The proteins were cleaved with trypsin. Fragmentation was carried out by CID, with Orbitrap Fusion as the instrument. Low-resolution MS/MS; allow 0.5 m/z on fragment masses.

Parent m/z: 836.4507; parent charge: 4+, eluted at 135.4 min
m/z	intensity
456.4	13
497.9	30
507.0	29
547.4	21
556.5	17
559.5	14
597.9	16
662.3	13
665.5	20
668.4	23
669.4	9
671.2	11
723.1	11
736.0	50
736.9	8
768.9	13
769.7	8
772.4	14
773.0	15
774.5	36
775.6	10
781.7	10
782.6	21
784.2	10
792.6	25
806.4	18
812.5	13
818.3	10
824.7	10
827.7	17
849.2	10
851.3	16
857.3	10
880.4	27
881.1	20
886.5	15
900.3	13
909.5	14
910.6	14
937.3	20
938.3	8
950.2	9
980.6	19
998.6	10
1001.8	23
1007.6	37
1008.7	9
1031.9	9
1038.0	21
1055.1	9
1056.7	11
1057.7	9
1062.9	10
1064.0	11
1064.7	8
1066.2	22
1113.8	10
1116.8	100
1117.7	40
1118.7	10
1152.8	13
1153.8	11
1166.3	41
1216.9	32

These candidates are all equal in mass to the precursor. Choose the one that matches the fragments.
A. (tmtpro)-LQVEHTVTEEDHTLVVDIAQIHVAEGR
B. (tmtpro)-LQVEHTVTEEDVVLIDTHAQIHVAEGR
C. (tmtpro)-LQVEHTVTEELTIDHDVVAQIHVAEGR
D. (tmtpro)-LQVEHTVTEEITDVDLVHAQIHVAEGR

It is D, (tmtpro)-LQVEHTVTEEITDVDLVHAQIHVAEGR. Totals of matched b and y ions: 23 for A, 26 for B, 25 for C and 33 for D.

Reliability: 0.99
Fragment matches: b5²⁺ at 456.4, b6²⁺ at 507.0, b7²⁺ at 556.5, y6 at 668.4, y6 isotope at 669.4, y13²⁺ at 723.1, b10²⁺ at 736.0, b4 at 774.5, b4 isotope at 775.6, y7 at 781.7, b11²⁺ at 792.6, y8 at 909.5, y17²⁺ at 937.3, b14²⁺ at 950.2, y9 at 980.6, y18²⁺ at 1001.8, b15²⁺ at 1007.6, y19²⁺ at 1066.2, b17²⁺ at 1113.8, y20²⁺ at 1116.8, y21²⁺ at 1166.3, y22²⁺ or y11 at 1216.9